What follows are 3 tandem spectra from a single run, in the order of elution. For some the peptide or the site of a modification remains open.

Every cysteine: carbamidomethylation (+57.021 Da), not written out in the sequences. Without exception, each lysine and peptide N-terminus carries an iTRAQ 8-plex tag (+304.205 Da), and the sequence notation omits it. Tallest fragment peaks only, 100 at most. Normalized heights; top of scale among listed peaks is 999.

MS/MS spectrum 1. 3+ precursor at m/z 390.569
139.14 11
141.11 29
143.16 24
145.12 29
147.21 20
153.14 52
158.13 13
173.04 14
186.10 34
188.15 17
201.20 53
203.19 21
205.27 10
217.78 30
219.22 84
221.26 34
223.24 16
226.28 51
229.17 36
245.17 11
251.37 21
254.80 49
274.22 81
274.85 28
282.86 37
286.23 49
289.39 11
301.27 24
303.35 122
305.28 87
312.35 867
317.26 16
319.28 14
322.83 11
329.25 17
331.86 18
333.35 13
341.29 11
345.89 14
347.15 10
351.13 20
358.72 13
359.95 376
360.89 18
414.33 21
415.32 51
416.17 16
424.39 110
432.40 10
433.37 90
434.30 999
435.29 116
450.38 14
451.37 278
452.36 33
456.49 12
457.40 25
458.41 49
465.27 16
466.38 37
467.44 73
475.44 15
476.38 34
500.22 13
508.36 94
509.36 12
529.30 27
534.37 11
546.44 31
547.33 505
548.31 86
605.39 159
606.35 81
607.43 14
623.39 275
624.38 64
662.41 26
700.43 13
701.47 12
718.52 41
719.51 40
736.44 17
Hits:
  QGGGGGK via the M+1 peak: 90%
Mods: only the fixed ones
Calculated monoisotopic mass: 1167.6821 Da
Explained intensity: 49%
Identified fragments:
274.22  b3++ or y3-H2O++
359.95  b6++
433.37  b1+ or y1-H2O+
434.30  y1-NH3+
435.29  y1-NH3+ M+1
451.37  y1+
452.36  y1+ M+1
508.36  y2+
509.36  y2+ M+1
529.30  b3-H2O+
547.33  b3+
548.31  b3+ M+1
605.39  y4-NH3+
606.35  y4-NH3+ M+1
718.52  b6+

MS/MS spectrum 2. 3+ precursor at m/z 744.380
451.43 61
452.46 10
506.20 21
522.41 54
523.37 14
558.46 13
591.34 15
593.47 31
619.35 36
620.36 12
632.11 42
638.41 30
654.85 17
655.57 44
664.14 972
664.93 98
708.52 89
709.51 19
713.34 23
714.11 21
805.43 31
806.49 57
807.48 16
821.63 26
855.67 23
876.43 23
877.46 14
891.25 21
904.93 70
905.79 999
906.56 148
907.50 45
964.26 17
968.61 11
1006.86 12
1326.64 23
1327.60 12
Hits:
  AM(+15.99)DPAVPNMM(+31.99)IDAAK: 50%
  AM(+15.99)DPAVPNM(+31.99)MIDAAK: 40%
Positional isomers that this scan does not fully resolve.
Identified fragments under the best match:
451.43  y1+
452.46  y1+ M+1
522.41  y2+
593.47  y3+
638.41  b3+
664.14  y9++
708.52  y4+
709.51  y4+ M+1
713.34  y10++
806.49  b5+
807.48  b5+ M+1
821.63  y5+
891.25  b14++
905.79  b6+
1326.64  y9+
1327.60  y9+ M+1

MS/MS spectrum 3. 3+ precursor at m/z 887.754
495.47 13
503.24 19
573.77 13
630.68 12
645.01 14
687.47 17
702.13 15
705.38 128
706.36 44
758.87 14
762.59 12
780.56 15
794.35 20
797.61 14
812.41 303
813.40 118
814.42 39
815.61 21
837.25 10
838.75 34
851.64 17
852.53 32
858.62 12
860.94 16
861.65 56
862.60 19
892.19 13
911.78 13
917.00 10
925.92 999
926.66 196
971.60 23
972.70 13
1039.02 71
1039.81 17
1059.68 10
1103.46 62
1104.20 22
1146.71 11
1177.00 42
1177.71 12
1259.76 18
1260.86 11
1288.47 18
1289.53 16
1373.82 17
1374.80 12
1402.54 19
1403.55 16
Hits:
  LQM(+15.99)SVPGILNPHEIPEEM(+31.99)CD: 35%
Identified fragments:
794.35  y6-H2O+
812.41  y6+
813.40  y6+ M+1
925.92  b14++
1039.02  b16++
1373.82  b10+
1374.80  b10+ M+1

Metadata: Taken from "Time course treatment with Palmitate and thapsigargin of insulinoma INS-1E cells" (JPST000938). Sample origin: Rattus rattus. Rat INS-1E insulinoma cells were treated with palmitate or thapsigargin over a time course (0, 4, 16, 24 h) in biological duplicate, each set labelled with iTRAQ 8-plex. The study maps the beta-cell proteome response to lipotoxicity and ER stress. The sample: material: INS-1E insulinoma cells; strain: INS-1E. Protease for the digest: trypsin. Mass spectrometer LTQ Orbitrap Velos, fragmentation CID. Fragment tolerance: 0.5 m/z.